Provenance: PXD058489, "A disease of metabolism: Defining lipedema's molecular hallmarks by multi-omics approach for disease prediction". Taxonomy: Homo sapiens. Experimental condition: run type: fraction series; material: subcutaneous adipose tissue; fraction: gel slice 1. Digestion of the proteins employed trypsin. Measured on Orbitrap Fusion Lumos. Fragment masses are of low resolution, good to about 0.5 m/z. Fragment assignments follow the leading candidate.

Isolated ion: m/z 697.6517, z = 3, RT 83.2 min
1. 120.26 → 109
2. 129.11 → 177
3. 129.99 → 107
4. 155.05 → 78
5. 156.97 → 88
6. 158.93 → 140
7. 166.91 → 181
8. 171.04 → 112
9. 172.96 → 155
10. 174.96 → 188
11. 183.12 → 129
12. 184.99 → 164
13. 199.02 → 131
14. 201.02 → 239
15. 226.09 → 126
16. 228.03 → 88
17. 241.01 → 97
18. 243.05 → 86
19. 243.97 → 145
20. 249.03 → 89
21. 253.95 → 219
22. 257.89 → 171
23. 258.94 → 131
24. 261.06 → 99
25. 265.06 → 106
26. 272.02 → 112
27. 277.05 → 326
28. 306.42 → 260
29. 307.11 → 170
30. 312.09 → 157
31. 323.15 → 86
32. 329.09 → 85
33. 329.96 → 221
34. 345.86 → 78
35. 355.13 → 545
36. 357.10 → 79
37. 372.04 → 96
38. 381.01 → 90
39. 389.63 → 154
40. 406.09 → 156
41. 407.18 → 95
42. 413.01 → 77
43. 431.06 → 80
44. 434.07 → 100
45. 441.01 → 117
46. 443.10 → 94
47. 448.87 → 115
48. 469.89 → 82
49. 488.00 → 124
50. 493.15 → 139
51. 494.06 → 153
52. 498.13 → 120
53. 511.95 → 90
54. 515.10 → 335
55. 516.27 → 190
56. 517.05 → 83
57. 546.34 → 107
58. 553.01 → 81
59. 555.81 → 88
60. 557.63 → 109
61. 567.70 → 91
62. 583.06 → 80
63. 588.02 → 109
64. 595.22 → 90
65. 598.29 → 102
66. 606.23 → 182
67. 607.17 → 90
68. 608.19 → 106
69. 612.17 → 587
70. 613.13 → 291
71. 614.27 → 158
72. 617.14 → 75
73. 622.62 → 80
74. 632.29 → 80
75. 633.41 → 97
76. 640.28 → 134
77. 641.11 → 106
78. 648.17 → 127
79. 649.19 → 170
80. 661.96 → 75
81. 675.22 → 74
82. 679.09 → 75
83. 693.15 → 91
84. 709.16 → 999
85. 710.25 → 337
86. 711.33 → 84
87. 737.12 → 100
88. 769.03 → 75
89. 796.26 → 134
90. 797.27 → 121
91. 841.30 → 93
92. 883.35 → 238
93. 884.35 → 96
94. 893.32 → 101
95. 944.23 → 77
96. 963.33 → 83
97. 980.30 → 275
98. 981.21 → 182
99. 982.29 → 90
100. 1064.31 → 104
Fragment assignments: 174.96 y(1) | 515.10 y(5) | 612.17 y(6) | 709.16 y(7) | 355.13 y(7)^2+ | 796.26 y(8) | 883.35 y(9) | 980.30 y(10) | 201.02 b(2) | 606.23 b(5) | 737.12 b(6) | 648.17 b(12)^2+ | 329.96 b(3)-18 | 172.96 a(2) | 607.17 b(5) 13C | 710.25 y(7) 13C | 884.35 y(9) 13C
Candidate sequences:
  EAFEEMEGTSPSSPPPSGVR - 0.99
Modified residues: none | Formula: C88H135N23O34S | Explained intensity: 33% | Bond coverage: 10 of 19 | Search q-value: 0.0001 | Species: Homo sapiens